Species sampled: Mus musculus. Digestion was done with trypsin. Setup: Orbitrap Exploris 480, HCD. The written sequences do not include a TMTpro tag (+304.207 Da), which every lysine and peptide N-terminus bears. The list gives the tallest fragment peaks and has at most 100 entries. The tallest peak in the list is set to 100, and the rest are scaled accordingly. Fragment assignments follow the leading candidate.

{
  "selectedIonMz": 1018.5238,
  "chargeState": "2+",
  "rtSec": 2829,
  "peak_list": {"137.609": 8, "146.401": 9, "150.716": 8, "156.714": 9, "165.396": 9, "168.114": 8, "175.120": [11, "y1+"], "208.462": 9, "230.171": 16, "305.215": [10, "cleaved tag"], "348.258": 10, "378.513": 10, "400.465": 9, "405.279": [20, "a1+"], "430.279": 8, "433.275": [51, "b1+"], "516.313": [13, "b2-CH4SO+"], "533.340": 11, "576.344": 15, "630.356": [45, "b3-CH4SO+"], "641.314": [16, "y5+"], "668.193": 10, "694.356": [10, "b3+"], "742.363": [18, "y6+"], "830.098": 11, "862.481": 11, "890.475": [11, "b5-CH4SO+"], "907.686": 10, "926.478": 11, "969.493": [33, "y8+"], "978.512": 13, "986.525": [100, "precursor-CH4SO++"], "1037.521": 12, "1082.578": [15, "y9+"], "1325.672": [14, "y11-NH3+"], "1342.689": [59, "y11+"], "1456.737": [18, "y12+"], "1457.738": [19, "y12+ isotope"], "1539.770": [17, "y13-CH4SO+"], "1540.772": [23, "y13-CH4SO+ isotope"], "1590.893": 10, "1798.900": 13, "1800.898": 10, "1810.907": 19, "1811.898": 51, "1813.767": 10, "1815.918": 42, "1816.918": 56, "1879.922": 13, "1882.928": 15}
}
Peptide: QM[Oxidation]NPYIQVTSHQNR
Assignment confidence: almost certain
Other candidates: none
Formula: C80[13C]7H139N25[15N]2O27S | Bonds covered: 8 of 13 | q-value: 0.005 | From protein: Ubiquitin-like modifier-activating enzyme 1 (Uba1, Q02053) | Protein positions: 538-551 | Precursor neutral mass: 2035.033 Da